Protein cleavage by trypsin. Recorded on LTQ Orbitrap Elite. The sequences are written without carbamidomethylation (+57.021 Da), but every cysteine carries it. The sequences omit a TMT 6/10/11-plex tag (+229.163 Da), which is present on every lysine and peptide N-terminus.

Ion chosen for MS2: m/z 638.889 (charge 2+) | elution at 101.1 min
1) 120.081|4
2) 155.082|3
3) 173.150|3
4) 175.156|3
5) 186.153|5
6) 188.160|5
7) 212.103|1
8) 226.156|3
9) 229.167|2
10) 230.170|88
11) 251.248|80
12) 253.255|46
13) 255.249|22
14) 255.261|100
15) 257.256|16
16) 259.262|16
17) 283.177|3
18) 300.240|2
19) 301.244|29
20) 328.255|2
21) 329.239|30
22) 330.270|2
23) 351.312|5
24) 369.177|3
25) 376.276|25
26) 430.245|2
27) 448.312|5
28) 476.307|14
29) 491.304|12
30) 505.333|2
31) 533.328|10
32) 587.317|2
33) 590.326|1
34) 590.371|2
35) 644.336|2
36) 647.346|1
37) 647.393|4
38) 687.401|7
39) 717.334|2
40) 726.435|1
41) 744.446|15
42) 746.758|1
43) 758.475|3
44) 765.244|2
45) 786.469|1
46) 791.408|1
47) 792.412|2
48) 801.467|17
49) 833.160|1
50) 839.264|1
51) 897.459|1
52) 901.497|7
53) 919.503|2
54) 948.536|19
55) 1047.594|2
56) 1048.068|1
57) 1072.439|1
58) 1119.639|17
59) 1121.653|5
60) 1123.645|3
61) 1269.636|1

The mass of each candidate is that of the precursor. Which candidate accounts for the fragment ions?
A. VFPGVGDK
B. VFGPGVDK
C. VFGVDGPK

Selected: B, VFGPGVDK.

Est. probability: 0.99
Fragment annotation:
230.170 → whole tag
329.239 → b1
301.244 → a1
376.276 → y1
948.536 → y7
801.467 → y6
744.446 → y5
476.307 → b2
491.304 → y2
533.328 → b3
687.401 → b5
901.497 → b7
448.312 → a2
120.081 → Imm-F
647.393 → y4
758.475 → a6
369.177 → internal PGVD
590.371 → y3
505.333 → a3
212.103 → internal GPG
786.469 → b6
726.435 → y5-H2O